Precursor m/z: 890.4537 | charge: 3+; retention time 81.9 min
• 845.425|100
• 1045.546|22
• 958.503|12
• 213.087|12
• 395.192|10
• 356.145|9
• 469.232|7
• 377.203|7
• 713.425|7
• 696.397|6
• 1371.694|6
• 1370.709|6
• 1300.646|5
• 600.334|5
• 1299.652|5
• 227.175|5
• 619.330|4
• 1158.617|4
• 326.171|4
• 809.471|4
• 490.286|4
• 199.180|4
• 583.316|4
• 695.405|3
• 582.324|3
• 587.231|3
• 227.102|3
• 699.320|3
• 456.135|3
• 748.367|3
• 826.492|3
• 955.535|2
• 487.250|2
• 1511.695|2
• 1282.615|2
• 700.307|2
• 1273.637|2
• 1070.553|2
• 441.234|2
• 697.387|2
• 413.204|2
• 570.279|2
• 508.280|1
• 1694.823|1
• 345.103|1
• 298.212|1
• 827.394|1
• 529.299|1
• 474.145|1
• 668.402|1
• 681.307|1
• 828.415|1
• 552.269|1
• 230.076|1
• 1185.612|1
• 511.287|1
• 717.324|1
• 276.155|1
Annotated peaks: a2 199.180; int DP 213.087; int PE 227.102; b2 227.175; int DN 230.076; y2 276.155; b3 298.212; int PDL 326.171; int DND 345.103; int PEE 356.145; y3 377.203; int PDLS 413.204; int IPEE 469.232; int EDND 474.145; y4 490.286; int PEEIT 570.279; b6-H2O 582.324; b6-NH3 583.316; b6 600.334; y5 619.330; b7-H2O 695.405; b7-NH3 696.397; int PEEITE 699.320; b7 713.425; y6 748.367; b8-NH3 809.471; b8 826.492; y7-NH3 828.415; y7 845.425; b9 955.535; y8 958.503; y9 1045.546; b10 1070.553; y10 1158.617; y11 1273.637; b12-NH3 1282.615; b12 1299.652; b12 isotope 1300.646; y12 1370.709; b14 1511.695; b16-NH3 1694.823
Interpretation: ILASNTLLEDNDPDLSIPEEITEK
Match confidence: 99%
Other contenders: none close
Chemical formula: C115H189N27O45; Calculated monoisotopic mass: 2668.3331 Da; Error: +2.3 ppm; Explained intensity: 87%; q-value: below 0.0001; Species: Sordaria macrospora

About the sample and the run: Derived from Sordaria macrospora. Recorded for this sample: strain: R19027 (wild type); genotype: wild type; genome: PRJNA391581; material: mycelium; time: 7 days; medium: BMM liquid medium; method: trypsin digestion, pH 8. Proteins were subjected to digestion with trypsin.